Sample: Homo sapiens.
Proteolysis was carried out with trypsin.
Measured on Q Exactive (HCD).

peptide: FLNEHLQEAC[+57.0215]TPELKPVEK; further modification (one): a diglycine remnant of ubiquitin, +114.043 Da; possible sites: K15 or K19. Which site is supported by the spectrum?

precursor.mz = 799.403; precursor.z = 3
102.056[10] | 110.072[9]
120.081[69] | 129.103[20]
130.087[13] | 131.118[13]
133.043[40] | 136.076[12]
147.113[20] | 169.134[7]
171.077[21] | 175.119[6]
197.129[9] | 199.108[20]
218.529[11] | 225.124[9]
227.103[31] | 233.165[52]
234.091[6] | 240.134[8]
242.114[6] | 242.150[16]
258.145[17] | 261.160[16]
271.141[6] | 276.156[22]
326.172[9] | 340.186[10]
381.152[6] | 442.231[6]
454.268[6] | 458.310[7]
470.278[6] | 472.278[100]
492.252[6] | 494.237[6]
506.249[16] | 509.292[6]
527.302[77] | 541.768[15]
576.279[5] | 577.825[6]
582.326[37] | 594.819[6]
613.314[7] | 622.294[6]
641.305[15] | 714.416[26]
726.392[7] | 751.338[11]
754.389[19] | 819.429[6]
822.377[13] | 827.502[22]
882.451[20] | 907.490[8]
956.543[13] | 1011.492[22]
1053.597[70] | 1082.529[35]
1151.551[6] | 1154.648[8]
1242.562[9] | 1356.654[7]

The position is K15, as in FLNEHLQEAC[+57.0215]TPELK[+114.0429]PVEK. The modification must be on K15, not on K19, to fit y1 at 147.113, y2 at 276.156 and y4 at 472.278.

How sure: 0.99
Annotated peaks:
- 102.056: imm E
- 110.072: imm H
- 120.081: imm F
- 129.103: y1-H2O
- 130.087: y1-NH3
- 133.043: imm C(cam)
- 147.113: y1
- 169.134: internal-PV-CO
- 197.129: internal-PV
- 199.108: internal-TP
- 227.103: internal-PE
- 233.165: a2
- 242.150: internal-LQ
- 258.145: y2-H2O
- 261.160: b2
- 276.156: y2
- 326.172: internal-PVE
- 340.186: internal-PEL
- 381.152: internal-NEH
- 442.231: internal-LQEA
- 454.268: y4-H2O
- 472.278: y4
- 494.237: internal-LNEH
- 506.249: b8++
- 527.302: y8++
- 541.768: b9++
- 577.825: y9++
- 582.326: internal-PELK[+114.0429]
- 613.314: a5
- 641.305: b5
- 714.416: y5
- 726.392: a6
- 754.389: b6
- 827.502: y6
- 882.451: b7
- 956.543: y7
- 1011.492: b8
- 1053.597: y8
- 1082.529: b9
- 1154.648: y9
- 1242.562: b10